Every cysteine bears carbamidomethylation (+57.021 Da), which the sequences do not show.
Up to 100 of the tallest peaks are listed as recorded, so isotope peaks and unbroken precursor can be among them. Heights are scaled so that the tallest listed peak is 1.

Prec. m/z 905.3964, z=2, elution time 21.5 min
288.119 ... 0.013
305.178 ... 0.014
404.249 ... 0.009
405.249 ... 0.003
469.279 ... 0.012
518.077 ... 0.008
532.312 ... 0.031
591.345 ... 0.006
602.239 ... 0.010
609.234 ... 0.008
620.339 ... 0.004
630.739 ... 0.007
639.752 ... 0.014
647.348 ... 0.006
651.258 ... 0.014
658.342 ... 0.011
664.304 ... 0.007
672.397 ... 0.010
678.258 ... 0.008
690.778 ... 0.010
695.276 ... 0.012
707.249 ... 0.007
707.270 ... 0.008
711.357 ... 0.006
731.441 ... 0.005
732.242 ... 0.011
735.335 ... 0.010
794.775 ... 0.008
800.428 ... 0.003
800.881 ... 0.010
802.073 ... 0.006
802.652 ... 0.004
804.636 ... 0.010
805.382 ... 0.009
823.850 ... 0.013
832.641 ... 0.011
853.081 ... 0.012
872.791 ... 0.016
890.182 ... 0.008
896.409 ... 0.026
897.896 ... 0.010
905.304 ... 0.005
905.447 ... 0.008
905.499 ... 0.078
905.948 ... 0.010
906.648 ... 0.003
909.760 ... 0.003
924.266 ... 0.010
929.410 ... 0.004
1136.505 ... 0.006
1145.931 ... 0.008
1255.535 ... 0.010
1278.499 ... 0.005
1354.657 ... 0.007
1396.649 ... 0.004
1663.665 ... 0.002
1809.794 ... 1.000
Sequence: SYYEGRDEYDQVSAK
Reliability: 60%
Other contenders: none of these [40%]
Peak labels: 1809.794 is prec; 532.312 is y5; 896.409 is prec-H2O 2+; 305.178 is y3; 639.752 is b10 2+; 823.850 is b14-NH3 2+; 695.276 is b11-NH3 2+; 404.249 is y4; 630.739 is b10-H2O 2+; 647.348 is y6; 1278.499 is b10; 1396.649 is y12; 405.249 is y4 M+1; 1663.665 is b14

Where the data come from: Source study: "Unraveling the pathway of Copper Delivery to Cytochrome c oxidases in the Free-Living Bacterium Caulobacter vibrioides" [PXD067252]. Organism of origin: Caulobacter vibrioides NA1000. Experimental condition: strain: NA1000; material: whole cells. Proteins were proteolysed with trypsin. Tandem mass spectra were obtained on timsTOF Pro.